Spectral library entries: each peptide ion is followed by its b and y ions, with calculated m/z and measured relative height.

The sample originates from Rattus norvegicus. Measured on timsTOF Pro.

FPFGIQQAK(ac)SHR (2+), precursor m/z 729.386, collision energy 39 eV
> 245.1284;72 b2
> 312.1779;64 y2
> 392.1969;90 b3
> 399.2099;45 y3
> 449.2183;100 b4
> 562.3024;31 b5
> 569.3154;43 y4
> 640.3525;82 y5
> 690.3610;57 b6
> 768.4111;93 y6
> 818.4196;42 b7
> 896.4697;97 y7
> 1009.5538;21 y8
> 1059.5621;53 b9
> 1066.5752;29 y9
> 1146.5942;54 b10
> 1213.6437;48 y10
> 1310.6964;21 y11

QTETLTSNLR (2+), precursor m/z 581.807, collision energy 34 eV
> 288.2030;35 y2
> 402.2459;47 y3
> 460.2038;42 b4
> 489.2780;39 y4
> 573.2878;64 b5
> 590.3256;100 y5
> 703.4097;68 y6
> 804.4574;12 y7
> 933.5000;47 y8
> 1034.5476;38 y9

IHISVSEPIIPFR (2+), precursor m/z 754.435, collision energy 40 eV
> 251.1503;38 b2
> 364.2343;100 b3
> 419.2401;62 y3
> 451.2664;42 b4
> 532.3242;66 y4
> 550.3348;46 b5
> 637.3668;51 b6
> 742.4610;69 y6
> 766.4094;66 b7
> 871.5036;40 y7
> 958.5356;69 y8
> 1057.6040;39 y9
> 1089.6302;49 b10
> 1144.6361;57 y10
> 1257.7201;54 y11

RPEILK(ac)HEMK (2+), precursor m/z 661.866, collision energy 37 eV
> 254.1611;80 b2
> 278.1533;14 y2
> 407.1959;41 y3
> 496.2878;36 b4
> 544.2548;51 y4
> 609.3719;95 b5
> 714.3604;22 y5
> 779.4774;100 b6
> 827.4444;62 y6
> 916.5363;48 b7
> 940.5284;21 y7
> 1045.5789;99 b8
> 1069.5710;50 y8
> 1166.6238;30 y9
> 1176.6194;21 b9

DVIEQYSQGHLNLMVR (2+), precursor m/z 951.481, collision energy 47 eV
> 405.2278;100 y3
> 457.2293;54 b4
> 632.3549;66 y5
> 745.4389;27 y6
> 748.3512;56 b6
> 835.3832;53 b7
> 882.4978;63 y7
> 939.5193;57 y8
> 1445.7318;54 y12

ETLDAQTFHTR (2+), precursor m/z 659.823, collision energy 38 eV
> 276.1666;41 y2
> 413.2256;28 y3
> 459.2086;31 b4
> 530.2457;45 b5
> 560.2939;100 y4
> 658.3043;24 b6
> 661.3416;47 y5
> 759.3519;19 b7
> 789.4002;63 y6
> 860.4373;42 y7
> 975.4643;17 y8
> 1043.4792;27 b9
> 1088.5483;19 y9

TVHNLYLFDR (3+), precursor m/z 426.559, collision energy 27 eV
> 437.2143;100 y3
> 452.2252;59 b4
> 550.2984;44 y4
> 565.3093;43 b5
> 713.3617;37 y5

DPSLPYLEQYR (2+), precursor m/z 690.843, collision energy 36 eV
> 300.1190;50 b3
> 413.2031;55 b4
> 466.2408;7 y3
> 510.2558;47 b5
> 595.2834;50 y4
> 673.3192;27 b6
> 708.3675;42 y5
> 786.4033;38 b7
> 871.4308;40 y6
> 968.4836;100 y7
> 1043.5044;43 b9
> 1081.5676;18 y8
> 1168.5997;33 y9

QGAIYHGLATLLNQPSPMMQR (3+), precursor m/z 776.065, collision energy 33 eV
> 303.1775;100 y2
> 456.2403;100 b9 2+
> 506.7642;69 b10 2+
> 533.2719;52 b5
> 544.7524;43 y9 2+
> 563.3062;68 b11 2+
> 619.8482;87 b12 2+
> 662.3113;53 y5
> 676.8697;58 b13 2+
> 740.8990;97 b14 2+
> 749.3433;41 y6
> 832.9414;48 b16 2+
> 846.3961;55 y7
> 911.4734;67 b9
> 978.9927;16 y17 2+
> 1088.4976;46 y9
> 1125.6051;37 b11
> 1238.6892;39 b12
> 1352.7321;18 b13

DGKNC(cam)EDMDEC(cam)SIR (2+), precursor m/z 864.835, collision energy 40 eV
> 301.1506;54 b3
> 415.1936;83 b4
> 535.2657;89 y4
> 575.2242;39 b5
> 664.3083;92 y5
> 779.3352;100 y6
> 819.2938;53 b7
> 910.3757;68 y7
> 950.3342;61 b8
> 1025.4027;48 y8
> 1314.4760;47 y10
> 1428.5188;43 y11

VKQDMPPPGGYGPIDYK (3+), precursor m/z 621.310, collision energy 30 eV
> 350.1783;96 b6 2+
> 356.2292;61 b3
> 425.2031;71 y3
> 447.2311;61 b8 2+
> 456.7267;76 y8 2+
> 471.2562;40 b4
> 475.7419;42 b9 2+
> 533.7639;32 y10 2+
> 582.2902;100 y11 2+
> 602.2966;74 b5
> 630.8166;42 y12 2+
> 635.3399;40 y5
> 692.3614;57 y6
> 699.3494;24 b6
> 796.4022;38 b7
> 855.4247;62 y7
> 881.9271;43 y16 2+
> 912.4462;49 y8
> 950.4764;43 b9
> 969.4677;44 y9
> 1007.4979;35 b10
> 1066.5204;49 y10
> 1163.5731;48 y11
> 1170.5612;26 b11
> 1260.6260;16 y12

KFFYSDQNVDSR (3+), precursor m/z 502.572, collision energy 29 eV
> 262.1510;100 y2
> 377.1779;90 y3
> 423.2391;42 b3
> 476.2463;92 y4
> 586.3024;38 b4
> 590.2892;50 y5
> 673.3344;41 b5
> 718.3478;48 y6
> 788.3614;52 b6
> 833.3748;33 y7
> 916.4199;24 b7
> 920.4068;16 y8
> 1030.4629;36 b8

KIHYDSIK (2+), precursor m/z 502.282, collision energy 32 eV
> 242.1863;10 b2
> 260.1969;14 y2
> 347.2289;35 y3
> 379.2452;25 b3
> 462.2558;32 y4
> 542.3085;11 b4
> 625.3192;39 y5
> 657.3355;12 b5
> 744.3675;32 b6
> 762.3781;100 y6
> 857.4516;32 b7
> 875.4622;43 y7